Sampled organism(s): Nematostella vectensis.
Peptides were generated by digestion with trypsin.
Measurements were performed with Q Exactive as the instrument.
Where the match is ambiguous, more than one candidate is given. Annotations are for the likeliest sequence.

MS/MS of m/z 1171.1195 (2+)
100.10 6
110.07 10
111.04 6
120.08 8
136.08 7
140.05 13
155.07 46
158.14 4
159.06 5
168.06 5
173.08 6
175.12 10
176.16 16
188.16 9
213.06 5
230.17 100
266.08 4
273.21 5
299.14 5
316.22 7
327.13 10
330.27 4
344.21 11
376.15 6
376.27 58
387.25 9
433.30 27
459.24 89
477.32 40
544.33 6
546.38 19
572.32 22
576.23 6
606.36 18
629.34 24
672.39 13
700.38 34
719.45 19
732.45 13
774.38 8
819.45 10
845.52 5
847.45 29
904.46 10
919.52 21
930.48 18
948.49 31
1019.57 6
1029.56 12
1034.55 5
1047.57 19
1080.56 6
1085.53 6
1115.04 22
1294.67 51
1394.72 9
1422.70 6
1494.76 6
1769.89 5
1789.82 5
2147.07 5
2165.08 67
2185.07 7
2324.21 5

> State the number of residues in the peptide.
A total of 17 residues.

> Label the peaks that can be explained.
376.27 → y1 +K[TMT6plex]
477.32 → y2 +T
606.36 → y3 +E
719.45 → y4 +L
919.52 → y6 +AE
1034.55 → y7 +D
1294.67 → y9 +PY
344.21 → b1 +[TMT6plex]-N
459.24 → b2 +D
572.32 → b3 +I
629.34 → b4 +G
700.38 → b5 +A
847.45 → b6 +F
948.49 → b7 +T
1047.57 → b8 +V
1422.70 → b11 +PYD
930.48 → b7-H2O
316.22 → a1
544.33 → a3
672.39 → a5
819.45 → a6
1019.57 → a8
376.15 → int. PYD
576.23 → int. PYDAE
120.08 → immonium F
136.08 → immonium Y
230.17 → cleaved tag

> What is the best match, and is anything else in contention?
{"[TMT6plex]-NDIGAFTVPYDAELETK[TMT6plex]": "firm"}